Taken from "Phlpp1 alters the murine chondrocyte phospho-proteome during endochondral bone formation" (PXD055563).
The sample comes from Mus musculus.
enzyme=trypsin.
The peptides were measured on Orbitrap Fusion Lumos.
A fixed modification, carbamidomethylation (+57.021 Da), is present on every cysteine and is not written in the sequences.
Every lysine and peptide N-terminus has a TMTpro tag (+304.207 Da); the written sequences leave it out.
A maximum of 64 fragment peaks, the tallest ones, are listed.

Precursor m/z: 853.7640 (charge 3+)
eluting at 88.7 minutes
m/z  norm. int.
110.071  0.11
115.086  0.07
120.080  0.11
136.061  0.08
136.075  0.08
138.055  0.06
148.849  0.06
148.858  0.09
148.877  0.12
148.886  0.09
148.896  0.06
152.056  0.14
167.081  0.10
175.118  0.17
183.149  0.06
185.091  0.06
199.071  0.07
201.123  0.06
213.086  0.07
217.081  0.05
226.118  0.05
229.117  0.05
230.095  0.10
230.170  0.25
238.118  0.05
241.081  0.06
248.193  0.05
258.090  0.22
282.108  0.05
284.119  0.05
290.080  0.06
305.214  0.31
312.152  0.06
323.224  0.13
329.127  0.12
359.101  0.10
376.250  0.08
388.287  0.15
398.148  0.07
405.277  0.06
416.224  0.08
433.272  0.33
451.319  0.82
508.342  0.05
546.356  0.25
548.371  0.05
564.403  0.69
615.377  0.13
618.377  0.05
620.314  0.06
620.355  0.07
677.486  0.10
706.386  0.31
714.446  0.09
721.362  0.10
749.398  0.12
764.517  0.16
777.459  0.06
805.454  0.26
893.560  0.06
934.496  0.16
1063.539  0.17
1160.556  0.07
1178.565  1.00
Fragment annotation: y1 451.319, y2 564.403, y3 677.486, y4 764.517, y5 893.560, b1 433.272, b2 546.356, b3 706.386, b4 805.454, b5 934.496, b6 1063.539, b7 1178.565, b7-H2O 1160.556, a1 405.277, a4 777.459, internal DP-CO 185.091, internal ES-H2O 199.071, internal SI 201.123, internal DP 213.086, internal ES 217.081, internal VE 229.117, internal PC-CO 230.095, internal PC 258.090, internal CE 290.080, internal PCA 329.127, whole tag 305.214
ID: QICVEEDPCACESILK 99%
Mods: only the fixed ones | Elemental formula: C95[13C]14H181N23[15N]4O36S3 | Intensity explained: 63% | Cleavages seen: 12 of 15 | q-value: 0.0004 | From protein: Matrilin-1 (Matn1, P51942) | Organism: Mus musculus